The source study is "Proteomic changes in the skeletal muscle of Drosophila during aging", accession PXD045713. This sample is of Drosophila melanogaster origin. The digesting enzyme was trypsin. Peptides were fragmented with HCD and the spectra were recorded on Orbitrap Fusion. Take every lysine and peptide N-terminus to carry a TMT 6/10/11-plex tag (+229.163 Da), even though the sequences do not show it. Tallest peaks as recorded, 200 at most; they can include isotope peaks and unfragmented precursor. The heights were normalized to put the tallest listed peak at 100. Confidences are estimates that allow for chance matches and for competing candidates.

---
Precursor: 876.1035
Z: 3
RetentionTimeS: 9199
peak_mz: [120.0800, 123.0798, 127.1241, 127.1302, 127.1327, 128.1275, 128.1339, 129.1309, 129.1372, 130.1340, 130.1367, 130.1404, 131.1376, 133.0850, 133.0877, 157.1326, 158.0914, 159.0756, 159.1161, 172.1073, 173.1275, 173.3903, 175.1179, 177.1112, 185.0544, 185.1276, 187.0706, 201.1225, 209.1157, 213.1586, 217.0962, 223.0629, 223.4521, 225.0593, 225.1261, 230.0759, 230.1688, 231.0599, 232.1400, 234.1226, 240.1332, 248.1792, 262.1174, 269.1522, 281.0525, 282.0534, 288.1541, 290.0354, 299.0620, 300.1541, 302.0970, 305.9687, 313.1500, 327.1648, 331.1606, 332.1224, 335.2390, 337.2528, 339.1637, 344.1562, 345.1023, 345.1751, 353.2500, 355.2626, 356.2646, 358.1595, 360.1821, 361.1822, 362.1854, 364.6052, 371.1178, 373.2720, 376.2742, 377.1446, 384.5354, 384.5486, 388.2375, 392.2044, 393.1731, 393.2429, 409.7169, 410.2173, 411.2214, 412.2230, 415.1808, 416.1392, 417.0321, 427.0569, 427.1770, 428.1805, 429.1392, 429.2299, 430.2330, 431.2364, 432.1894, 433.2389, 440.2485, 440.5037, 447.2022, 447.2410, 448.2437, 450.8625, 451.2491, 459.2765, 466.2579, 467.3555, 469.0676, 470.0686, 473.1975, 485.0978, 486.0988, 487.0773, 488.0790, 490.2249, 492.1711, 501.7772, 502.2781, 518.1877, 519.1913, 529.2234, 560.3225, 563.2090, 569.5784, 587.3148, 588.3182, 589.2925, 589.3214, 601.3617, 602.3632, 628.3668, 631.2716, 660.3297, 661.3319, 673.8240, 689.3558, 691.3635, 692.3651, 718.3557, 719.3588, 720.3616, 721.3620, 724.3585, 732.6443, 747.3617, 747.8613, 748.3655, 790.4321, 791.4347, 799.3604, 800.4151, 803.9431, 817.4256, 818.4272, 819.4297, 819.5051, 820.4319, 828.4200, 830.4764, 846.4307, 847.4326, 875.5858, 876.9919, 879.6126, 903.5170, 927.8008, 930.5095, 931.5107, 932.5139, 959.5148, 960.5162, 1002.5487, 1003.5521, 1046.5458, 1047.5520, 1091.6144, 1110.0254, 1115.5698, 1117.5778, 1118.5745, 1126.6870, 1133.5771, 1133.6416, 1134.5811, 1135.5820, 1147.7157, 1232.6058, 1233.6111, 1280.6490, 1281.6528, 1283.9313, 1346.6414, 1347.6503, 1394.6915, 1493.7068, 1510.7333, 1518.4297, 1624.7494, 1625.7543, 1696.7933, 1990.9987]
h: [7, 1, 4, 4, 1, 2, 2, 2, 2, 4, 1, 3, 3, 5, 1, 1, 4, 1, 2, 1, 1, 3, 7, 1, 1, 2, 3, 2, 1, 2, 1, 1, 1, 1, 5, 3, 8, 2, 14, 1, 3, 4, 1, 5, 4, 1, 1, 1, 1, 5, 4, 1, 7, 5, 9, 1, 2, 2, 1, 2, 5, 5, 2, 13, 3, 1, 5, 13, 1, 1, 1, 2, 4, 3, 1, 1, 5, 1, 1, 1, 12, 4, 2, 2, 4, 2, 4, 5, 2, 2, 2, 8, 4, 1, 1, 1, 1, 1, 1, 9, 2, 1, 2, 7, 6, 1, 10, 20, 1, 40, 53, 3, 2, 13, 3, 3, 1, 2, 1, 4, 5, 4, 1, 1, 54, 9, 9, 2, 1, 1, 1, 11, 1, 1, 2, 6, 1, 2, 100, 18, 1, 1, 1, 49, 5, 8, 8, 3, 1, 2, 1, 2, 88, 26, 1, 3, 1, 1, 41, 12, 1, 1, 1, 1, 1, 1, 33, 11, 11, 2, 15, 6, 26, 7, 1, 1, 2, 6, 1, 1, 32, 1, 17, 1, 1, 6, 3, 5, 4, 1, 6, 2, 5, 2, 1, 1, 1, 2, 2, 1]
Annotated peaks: 175.12 is y1+, 232.14 is y2+, 361.18 is y3+, 490.22 is y4+, 589.29 is y5+, 660.33 is y6+, 747.36 is y7+, 846.43 is y8+, 959.51 is y9+, 1046.55 is y10+, 1133.58 is y11+, 1280.65 is y12+, 1394.69 is y13+, 1624.75 is y15+, 388.24 is b2+, 459.28 is b3+, 588.32 is b4+, 719.36 is b5+, 818.43 is b6+, 931.51 is b7+, 1002.55 is b8+, 1117.58 is b9+, 1232.61 is b10+, 1346.64 is b11+, 1493.71 is b12+, 158.09 is y1-NH3+, 344.16 is y3-NH3+, 473.20 is y4-NH3+, 828.42 is y8-H2O+, 1115.57 is y11-H2O+, 800.42 is b6-H2O+, 560.32 is a4+, 691.36 is a5+, 790.43 is a6+, 903.52 is a7+, 157.13 is internal-LA-CO, 159.08 is internal-SA, 173.13 is internal-SI-CO, 185.13 is internal-LA, 187.07 is internal-AD, 201.12 is internal-SI, 213.16 is internal-VL, 230.08 is internal-DN, 231.06 is internal-DD, 234.12 is internal-NF-CO, 262.12 is internal-NF, 288.15 is internal-SSI, 300.15 is internal-LAD, 302.10 is internal-ADD, 345.10 is internal-DDN, 358.16 is internal-VEE, 377.14 is internal-DNF, 415.18 is internal-LADD, 416.14 is internal-ADDN, 492.17 is internal-DDNF, 120.08 is imm F, 230.17 is cleaved tag, 127.12 is reporter, 127.13 is reporter, 127.13 is reporter, 128.13 is reporter, 128.13 is reporter, 129.13 is reporter, 129.14 is reporter, 130.13 is reporter, 130.14 is reporter, 130.14 is reporter, 131.14 is reporter, 362.19 is y3+ isotope, 589.32 is b4+ isotope, 661.33 is y6+ isotope, 692.37 is a5+ isotope, 720.36 is b5+ isotope, 721.36 is b5+ 2nd isotope, 748.37 is y7+ isotope, 791.43 is a6+ isotope, 819.43 is b6+ isotope, 820.43 is b6+ 2nd isotope, 847.43 is y8+ isotope, 932.51 is b7+ isotope, 960.52 is y9+ isotope, 1003.55 is b8+ isotope, 1047.55 is y10+ isotope, 1118.57 is b9+ isotope, 1134.58 is y11+ isotope, 1135.58 is y11+ 2nd isotope, 1233.61 is b10+ isotope, 1281.65 is y12+ isotope, 1347.65 is b11+ isotope, 1625.75 is y15+ isotope
Peptide: SAAEMVLADDNFSSIVSAVEEGR
Reliability: secure, 99%
Mods: only the fixed ones
Monoisotopic mass: 2625.2795 Da
Explained intensity: 69%
Bonds covered: 21 of 22
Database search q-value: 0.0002
Neutral mass: 2625.289 Da
Order taken from the database: S1-A2